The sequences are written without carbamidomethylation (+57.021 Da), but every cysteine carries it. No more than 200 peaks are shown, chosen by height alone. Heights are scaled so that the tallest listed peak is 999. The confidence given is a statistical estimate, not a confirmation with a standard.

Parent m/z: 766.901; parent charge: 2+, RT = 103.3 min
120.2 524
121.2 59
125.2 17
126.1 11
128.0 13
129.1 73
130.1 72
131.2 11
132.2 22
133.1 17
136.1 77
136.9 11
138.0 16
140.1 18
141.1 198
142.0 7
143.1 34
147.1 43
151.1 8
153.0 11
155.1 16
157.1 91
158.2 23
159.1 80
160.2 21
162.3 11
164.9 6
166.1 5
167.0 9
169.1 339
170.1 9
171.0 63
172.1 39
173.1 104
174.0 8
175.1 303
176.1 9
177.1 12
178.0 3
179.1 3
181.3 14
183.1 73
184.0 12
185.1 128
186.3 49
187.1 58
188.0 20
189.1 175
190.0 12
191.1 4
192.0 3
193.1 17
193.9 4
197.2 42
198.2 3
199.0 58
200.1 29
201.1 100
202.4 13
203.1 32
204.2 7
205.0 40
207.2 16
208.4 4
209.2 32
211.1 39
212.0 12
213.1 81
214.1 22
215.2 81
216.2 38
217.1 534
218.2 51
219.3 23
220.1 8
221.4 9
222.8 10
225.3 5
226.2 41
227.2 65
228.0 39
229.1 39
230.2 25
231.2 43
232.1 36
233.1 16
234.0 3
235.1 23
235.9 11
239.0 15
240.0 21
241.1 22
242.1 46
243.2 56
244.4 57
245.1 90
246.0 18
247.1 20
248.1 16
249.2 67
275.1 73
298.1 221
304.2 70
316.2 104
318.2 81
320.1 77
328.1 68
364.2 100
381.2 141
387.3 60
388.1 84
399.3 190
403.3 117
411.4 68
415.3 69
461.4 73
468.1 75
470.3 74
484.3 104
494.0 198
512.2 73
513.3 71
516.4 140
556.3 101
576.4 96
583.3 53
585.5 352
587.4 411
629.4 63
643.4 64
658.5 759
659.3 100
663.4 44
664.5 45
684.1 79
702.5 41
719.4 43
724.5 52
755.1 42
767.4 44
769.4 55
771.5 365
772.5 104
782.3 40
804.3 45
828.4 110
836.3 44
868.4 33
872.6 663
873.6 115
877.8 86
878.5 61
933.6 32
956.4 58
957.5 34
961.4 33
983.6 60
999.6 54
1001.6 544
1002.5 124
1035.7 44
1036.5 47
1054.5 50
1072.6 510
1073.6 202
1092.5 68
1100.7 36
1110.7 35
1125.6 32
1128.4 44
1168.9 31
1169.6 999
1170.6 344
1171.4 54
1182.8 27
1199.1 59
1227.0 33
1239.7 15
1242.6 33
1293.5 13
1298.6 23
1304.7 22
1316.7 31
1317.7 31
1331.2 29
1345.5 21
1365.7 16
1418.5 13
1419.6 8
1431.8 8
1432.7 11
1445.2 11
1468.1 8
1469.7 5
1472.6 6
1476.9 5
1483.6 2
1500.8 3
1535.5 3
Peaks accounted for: 120.2: Imm-F, 157.1: y1-18, 175.1: y1, 189.1: a2, 199.0: b2-18, 217.1: b2, 304.2: y2, 364.2: b3, 403.3: y3, 461.4: b4, 516.4: y4, 576.4: y11-18(2+), 585.5: y11(2+), 587.4: y5, 658.5: y6, 659.3: y6+i, 771.5: y7, 772.5: y7+i, 872.6: y8, 873.6: y8+i, 983.6: y9-18, 1001.6: y9, 1002.5: y9+i, 1072.6: y10, 1073.6: y10+i, 1169.6: y11, 1170.6: y11+i, 1316.7: y12, 1317.7: y12+i
Proposed peptide: TDFPAETLAALVER
Certainty: 99%
Modified residues: none | Molecular formula: C68H109N17O23 | Share of listed intensity explained: 52% | Stretches of unproven order: T1-D2

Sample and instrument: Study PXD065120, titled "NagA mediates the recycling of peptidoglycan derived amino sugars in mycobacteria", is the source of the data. Source organism: Mycolicibacterium smegmatis. Conditions of this sample: material: whole cells; medium: Middlebrook 7H9; time: mid-exponential phase (OD600 0.8); genotype: nagA deletion mutant. Digestion enzyme: trypsin. The instrument in this experiment was Orbitrap Fusion. MS2 resolution: low (0.5 m/z tolerance).